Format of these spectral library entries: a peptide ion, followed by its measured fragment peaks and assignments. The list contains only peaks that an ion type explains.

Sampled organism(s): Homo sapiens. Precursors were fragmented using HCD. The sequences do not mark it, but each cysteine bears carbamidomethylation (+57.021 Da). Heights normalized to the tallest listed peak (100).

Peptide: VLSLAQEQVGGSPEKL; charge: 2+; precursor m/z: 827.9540
173.128	28	int LS-CO
185.129	3	int LA
185.164	100	a_2+
199.107	2	int PE-CO
200.102	13	int AQ
201.123	35	int LS
213.159	74	b_2+
227.102	20	int PE
228.134	2	int QV
254.148	3	int SLA-H2O
258.108	7	int QE
260.196	42	y_2+
272.160	21	int SLA
282.180	60	b_3-H2O+
296.196	11	int LSL-H2O
300.191	59	b_3+
313.188	4	int LAQ
314.207	6	int LSL
329.144	3	int AQE
337.184	3	int PEK-H2O
355.197	38	int PEK
371.228	18	y_3-H2O+
386.164	4	int QEQ
389.239	5	y_3+
395.264	14	b_4-H2O+
400.219	6	int SLAQ
442.228	3	int LAQE
456.317	7	a_5+
457.202	2	int AQEQ
466.301	6	b_5-H2O+
468.279	6	y_4-H2O+
484.311	12	b_5+
486.291	69	y_4+
573.326	13	y_5+
630.343	13	y_6+
669.353	7	y_7-H2O+
687.366	67	y_7+
741.412	5	b_7+
786.436	32	y_8+
869.469	5	b_8+
896.486	5	y_9-H2O+
897.468	13	y_9-NH3+
914.491	21	y_9+
968.542	2	b_9+
1025.521	10	y_10-H2O+
1043.535	46	y_10+
1153.574	6	y_11-H2O+
1154.565	24	y_11-NH3+
1171.593	45	y_11+
1224.630	6	y_12-H2O+
1225.614	3	y_12-NH3+
1242.629	66	y_12+
1355.725	17	y_13+
1424.731	6	y_14-H2O+
1442.746	45	y_14+
Confidence in the match: 99%

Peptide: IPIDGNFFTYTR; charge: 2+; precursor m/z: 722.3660
120.081	8	Imm-F
136.076	1	Imm-Y
175.119	9	y_1+
183.149	89	a_2+
201.123	2	int ID-CO
211.144	52	b_2+
229.117	2	int ID
259.139	2	y_2-NH3+
276.167	5	y_2+
287.099	2	int DGN
324.228	3	b_3+
326.171	21	int PID
383.192	4	int PIDG
422.203	1	y_3-NH3+
497.233	3	int PIDGN
540.277	13	y_4+
552.248	1	y_9-NH3++
610.324	1	b_6+
644.306	4	int PIDGNF
656.818	6	y_11-H2O++
665.824	69	y_11++
669.336	1	y_5-H2O+
687.344	23	y_5+
713.366	2	p-H2O++
834.413	18	y_6+
931.428	1	y_7-NH3+
948.455	8	y_7+
988.456	1	y_8-NH3+
1005.479	38	y_8+
1103.487	4	y_9-NH3+
1120.505	100	y_9+
1215.583	1	y_10-H2O+
1216.562	2	y_10-NH3+
1233.590	47	y_10+
1313.622	1	y_11-NH3+
1330.643	16	y_11+
Confidence in the match: 99%

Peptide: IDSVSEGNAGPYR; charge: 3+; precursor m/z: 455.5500
136.076	5	Imm-Y
158.093	15	y_1-NH3+
175.119	48	y_1+
201.124	22	a_2+
218.122	35	y_3++
229.117	35	b_2+
243.109	14	int GNA
246.631	5	y_4++
256.130	6	int SVS-H2O
274.140	5	int SVS
298.140	27	b_3-H2O+
316.149	13	b_3+
321.156	5	y_2-NH3+
338.183	19	y_2+
397.208	6	b_4-H2O+
418.210	8	y_3-NH3+
435.235	86	y_3+
475.231	8	y_4-NH3+
484.244	3	b_5-H2O+
492.258	100	y_4+
563.294	45	y_5+
677.339	6	y_6+
717.331	22	y_7-NH3+
734.361	17	y_7+
933.411	7	y_9-NH3+
950.433	13	y_9+
Confidence in the match: 90%

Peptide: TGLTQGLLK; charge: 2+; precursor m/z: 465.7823
129.102	12	y_1-H2O+
130.086	12	y_1-NH3+
131.081	20	a_2+
143.117	7	int GL-CO
147.112	21	y_1+
159.076	36	b_2+
171.112	2	int GL
187.144	4	int LT-CO
197.128	2	int LT-H2O
215.138	7	int LT
230.113	10	int TQ
242.184	4	y_2-H2O+
254.149	9	b_3-H2O+
260.195	19	y_2+
272.159	11	b_3+
284.196	2	int GLL
287.134	11	int TQG
299.171	9	int QGL
321.201	5	y_6-H2O++
330.206	2	y_6++
355.195	5	b_4-H2O+
373.278	4	y_3+
377.742	7	y_7-H2O++
386.749	2	y_7++
400.217	12	int GLTQ
406.255	9	y_8-H2O++
412.253	5	int QGLL
430.300	28	y_4+
456.777	4	p-H2O++
540.274	1	b_6-H2O+
541.334	16	y_5-NH3+
558.358	17	y_5+
653.357	2	b_7-H2O+
659.405	100	y_6+
754.477	5	y_7-H2O+
772.491	24	y_7+
811.503	2	y_8-H2O+
829.513	20	y_8+
Confidence in the match: 99%

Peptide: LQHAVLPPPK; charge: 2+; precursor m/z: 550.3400
110.073	20	Imm-H
129.104	5	y_1-H2O+
147.114	4	y_1+
183.151	13	int LP-CO
195.113	5	int PP
209.105	6	int HA
211.145	13	int LP
225.124	3	b_2-NH3+
226.156	4	y_2-H2O+
242.152	4	b_2+
244.167	37	y_2+
323.210	7	y_3-H2O+
341.221	83	y_3+
379.213	16	b_3+
380.230	7	b_7++
421.257	14	y_8-NH3++
429.768	36	y_8++
438.274	100	y_4+
450.248	7	b_4+
650.429	6	y_6+
662.408	14	b_6+
721.464	14	y_7+
858.525	22	y_8+
Confidence in the match: 99%